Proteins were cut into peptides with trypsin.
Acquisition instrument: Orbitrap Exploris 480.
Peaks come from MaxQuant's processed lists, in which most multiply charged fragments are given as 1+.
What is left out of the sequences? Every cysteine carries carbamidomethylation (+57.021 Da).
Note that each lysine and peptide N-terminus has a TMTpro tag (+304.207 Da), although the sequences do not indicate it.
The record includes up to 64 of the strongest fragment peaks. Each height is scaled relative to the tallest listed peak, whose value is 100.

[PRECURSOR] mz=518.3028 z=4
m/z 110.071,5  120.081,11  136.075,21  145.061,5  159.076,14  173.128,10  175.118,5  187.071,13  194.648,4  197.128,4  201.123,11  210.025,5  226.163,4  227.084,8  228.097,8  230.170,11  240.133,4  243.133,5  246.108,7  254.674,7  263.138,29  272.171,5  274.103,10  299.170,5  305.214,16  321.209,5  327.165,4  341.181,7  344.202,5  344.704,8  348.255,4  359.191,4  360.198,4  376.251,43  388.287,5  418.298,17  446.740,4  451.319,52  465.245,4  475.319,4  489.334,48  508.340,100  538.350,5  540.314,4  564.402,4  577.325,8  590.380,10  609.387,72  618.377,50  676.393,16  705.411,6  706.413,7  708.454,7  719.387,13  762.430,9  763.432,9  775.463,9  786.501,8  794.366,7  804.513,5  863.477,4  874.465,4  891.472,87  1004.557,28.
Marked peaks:
- 145.061: int(SG)
- 159.076: int(GT)
- 173.128: int(IS-CO)
- 187.071: int(GE)
- 201.123: int(IS)
- 226.163: y1++
- 228.097: int(SGT-H2O)
- 243.133: int(LE)
- 246.108: int(SGT)
- 254.674: y2++
- 274.103: int(ESG)
- 305.214: cleaved tag
- 348.255: a1+
- 359.191: int(ISGT)
- 376.251: b1+
- 451.319: y1+
- 489.334: b2+
- 508.340: y2+
- 590.380: a3+
- 609.387: y3+
- 618.377: b3+
- 705.411: b4+
- 708.454: y4+
- 762.430: b5+
- 863.477: a6+
- 891.472: b6+
- 1004.557: b7+
Top candidate: ALESGEIISGTVTGK
Certainty: confident
Modified residues: only the fixed ones
Precursor error: -2.1 ppm
Explained intensity: 69%
Backbone bonds with an ion: 11 of 14
Measured neutral mass: 2069.182 Da
Stretches of unproven order: I8-T11